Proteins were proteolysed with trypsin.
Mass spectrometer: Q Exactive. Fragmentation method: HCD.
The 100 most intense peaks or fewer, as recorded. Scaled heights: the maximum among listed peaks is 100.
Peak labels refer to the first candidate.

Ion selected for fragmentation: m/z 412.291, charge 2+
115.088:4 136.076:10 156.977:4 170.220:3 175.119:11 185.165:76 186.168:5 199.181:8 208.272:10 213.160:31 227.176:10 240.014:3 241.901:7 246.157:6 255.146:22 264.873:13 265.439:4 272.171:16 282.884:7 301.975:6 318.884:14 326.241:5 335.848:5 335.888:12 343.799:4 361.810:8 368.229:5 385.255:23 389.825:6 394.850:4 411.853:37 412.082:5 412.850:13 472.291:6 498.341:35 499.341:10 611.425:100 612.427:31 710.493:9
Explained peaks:
175.119,y(1)
272.171,y(2)
385.255,y(3)
498.341,y(4)
611.425,y(5)
710.493,y(6)
213.160,b(2)
326.241,b(3)
255.146,y(2)-NH3
368.229,y(3)-NH3
185.165,a(2)
199.181,internal LL-CO
227.176,internal LL
186.168,a(2) isotope
499.341,y(4) isotope
612.427,y(5) isotope
Rank 1: LVLLIPR
Estimated probability: 50%
Could also be: LVLLLPR, 50%
I/L variants: identical fragment masses.
Observed mass: 822.567 Da